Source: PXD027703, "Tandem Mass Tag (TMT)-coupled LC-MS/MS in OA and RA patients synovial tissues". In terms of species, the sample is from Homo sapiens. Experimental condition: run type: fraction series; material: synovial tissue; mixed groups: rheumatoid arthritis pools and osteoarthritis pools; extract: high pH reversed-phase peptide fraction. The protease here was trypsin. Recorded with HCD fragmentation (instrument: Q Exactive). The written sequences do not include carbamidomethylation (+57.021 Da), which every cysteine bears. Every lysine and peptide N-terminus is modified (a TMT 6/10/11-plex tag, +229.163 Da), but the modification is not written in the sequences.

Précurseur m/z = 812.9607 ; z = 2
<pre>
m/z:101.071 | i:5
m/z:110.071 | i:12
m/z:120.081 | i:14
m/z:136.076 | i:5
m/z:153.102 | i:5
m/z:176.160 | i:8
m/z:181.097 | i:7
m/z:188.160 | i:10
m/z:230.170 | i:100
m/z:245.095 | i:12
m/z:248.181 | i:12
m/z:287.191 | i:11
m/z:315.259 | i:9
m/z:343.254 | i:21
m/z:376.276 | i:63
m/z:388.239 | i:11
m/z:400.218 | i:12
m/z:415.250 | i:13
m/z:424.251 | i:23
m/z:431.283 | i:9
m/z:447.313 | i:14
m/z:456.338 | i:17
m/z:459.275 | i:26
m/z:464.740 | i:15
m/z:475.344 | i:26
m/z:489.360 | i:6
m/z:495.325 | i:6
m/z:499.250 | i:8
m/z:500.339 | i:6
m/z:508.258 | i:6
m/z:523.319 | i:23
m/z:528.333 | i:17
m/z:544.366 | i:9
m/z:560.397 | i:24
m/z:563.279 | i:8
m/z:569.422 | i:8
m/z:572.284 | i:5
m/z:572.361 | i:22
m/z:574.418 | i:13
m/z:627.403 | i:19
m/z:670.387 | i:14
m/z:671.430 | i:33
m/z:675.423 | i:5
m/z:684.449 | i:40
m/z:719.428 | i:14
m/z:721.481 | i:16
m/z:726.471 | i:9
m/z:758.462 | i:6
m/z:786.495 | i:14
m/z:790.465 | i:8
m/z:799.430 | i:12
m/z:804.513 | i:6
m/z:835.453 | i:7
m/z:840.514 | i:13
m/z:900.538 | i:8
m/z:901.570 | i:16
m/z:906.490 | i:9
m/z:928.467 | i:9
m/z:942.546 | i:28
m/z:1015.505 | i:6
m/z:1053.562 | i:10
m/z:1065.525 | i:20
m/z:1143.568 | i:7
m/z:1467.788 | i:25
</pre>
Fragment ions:
376.28: y1
447.31: y2
560.40: y3
675.42: y4
835.45: y5
906.49: y6
1053.56: y7
287.19: b1
388.24: b2
459.28: b3
572.36: b4
719.43: b5
790.47: b6
1065.53: b8
431.28: a3
544.37: a4
120.08: immonium F
230.17: cleaved tag
Ranking:
#1 GTAIFACDIAK [secure, 99%]
Elemental formula: C67[13C]8H123N15[15N]2O20S
Calculated monoisotopic mass: 1623.9060 Da
Cleavages seen: 10 of 10
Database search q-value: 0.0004
Source protein: Titin (TTN, Q8WZ42)
Protein positions: 12248-12258
Organism: Homo sapiens
Likely also present: GHVFEESQVAGTPM(+15.99)FVVK (3+), giving b2 424.25, y2 475.34, b3 523.32, b4 670.39, y4 721.48, b5 799.43, b6 928.47, b7 1015.51, b8 1143.57